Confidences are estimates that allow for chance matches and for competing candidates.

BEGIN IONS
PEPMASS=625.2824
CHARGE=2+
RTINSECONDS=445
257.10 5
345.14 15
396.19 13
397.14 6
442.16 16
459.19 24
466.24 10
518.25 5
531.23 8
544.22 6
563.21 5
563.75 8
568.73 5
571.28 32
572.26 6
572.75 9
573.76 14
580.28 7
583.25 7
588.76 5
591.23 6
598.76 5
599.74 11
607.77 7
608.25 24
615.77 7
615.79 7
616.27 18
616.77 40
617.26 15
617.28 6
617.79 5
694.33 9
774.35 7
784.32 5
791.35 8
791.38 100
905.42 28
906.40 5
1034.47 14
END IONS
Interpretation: TNENPNNYQR
Estimated probability: 99%
Chemical formula: C50H76N18O20
Calculated mass: 1248.5483 Da
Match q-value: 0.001
Organism: Bos taurus
Measured neutral mass: 1248.550 Da
Specificity: one end was not made by the enzyme
Fragment annotation:
* 791.38 = y6
* 616.77 = precursor-NH3++
* 905.42 = y7
* 459.19 = b4
* 616.27 = precursor-H2O++
* 442.16 = b4-NH3
* 345.14 = b3
* 1034.47 = y8
* 396.19 = y6++
* 466.24 = y3
* 694.33 = y5
* 580.28 = y4
* 774.35 = y6-NH3
* 784.32 = b7

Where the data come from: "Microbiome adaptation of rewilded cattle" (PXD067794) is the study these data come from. Taxon: Bos taurus. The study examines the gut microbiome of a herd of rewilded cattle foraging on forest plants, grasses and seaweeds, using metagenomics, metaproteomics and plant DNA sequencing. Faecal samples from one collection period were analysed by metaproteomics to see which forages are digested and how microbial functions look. The sample: material: feces; setting: rewilded free-ranging herd, forest and coastal foraging; extract: microbial cell protein, in-gel tryptic digest. The protein sample was treated with trypsin for digestion. Tandem mass spectra were obtained on timsTOF Pro.